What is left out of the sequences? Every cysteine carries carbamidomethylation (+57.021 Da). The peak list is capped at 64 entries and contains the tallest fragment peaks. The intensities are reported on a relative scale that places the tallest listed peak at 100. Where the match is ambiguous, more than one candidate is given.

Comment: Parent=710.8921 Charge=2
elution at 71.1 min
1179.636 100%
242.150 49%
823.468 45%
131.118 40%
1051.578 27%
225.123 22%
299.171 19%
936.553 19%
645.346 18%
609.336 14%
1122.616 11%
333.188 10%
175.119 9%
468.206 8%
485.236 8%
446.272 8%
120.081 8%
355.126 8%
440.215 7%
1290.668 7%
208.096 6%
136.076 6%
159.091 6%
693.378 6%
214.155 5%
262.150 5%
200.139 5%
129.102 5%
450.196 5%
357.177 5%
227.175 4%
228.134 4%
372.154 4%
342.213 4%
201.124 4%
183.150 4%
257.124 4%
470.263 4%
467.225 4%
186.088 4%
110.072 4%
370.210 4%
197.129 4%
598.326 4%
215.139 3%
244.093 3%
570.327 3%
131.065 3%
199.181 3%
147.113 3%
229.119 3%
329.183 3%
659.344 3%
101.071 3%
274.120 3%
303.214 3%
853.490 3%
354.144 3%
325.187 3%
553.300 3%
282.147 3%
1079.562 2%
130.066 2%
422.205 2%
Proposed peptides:
1. LQGADILTYLASR (prob. 0.99)
Formula: C63H105N17O20
Error: -1.8 ppm
Matched intensity: 76%
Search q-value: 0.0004
From protein: Obscurin (PSYICH_LOCUS8494, A0A9P0GFX6)
Organism: Psylliodes chrysocephalus
Peak annotations: 101.071 = imm Q, 136.076 = imm Y, 175.119 = y1, 186.088 = internal-QG, 197.129 = internal-LT-H2O, 199.181 = internal-IL-CO, 201.124 = internal-DI-CO, 214.155 = a2, 215.139 = internal-LT, 225.123 = b2-NH3, 227.175 = internal-IL, 229.119 = internal-DI, 242.150 = b2, 244.093 = internal-GAD, 257.124 = internal-QGA, 262.150 = y2, 282.147 = b3-NH3, 299.171 = b3, 333.188 = y3, 342.213 = a4, 357.177 = internal-GADI, 370.210 = b4, 372.154 = internal-QGAD, 446.272 = y4, 467.225 = b5-H2O, 468.206 = b5-NH3, 485.236 = b5, 553.300 = y10-NH3++, 570.327 = a6, 598.326 = b6, 609.336 = y5, 645.346 = y12-H2O++, 823.468 = y7, 936.553 = y8, 1051.578 = y9, 1122.616 = y10, 1179.636 = y11, 1290.668 = y12-NH3

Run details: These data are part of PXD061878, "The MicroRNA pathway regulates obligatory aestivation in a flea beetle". Source species: Psylliodes chrysocephalus. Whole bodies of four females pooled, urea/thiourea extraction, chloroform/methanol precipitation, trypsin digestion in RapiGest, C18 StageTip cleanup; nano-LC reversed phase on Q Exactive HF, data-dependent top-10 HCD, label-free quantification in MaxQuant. Experimental condition: material: whole body, adult females (pool of 4). Digestion: trypsin. Fragmentation used: HCD.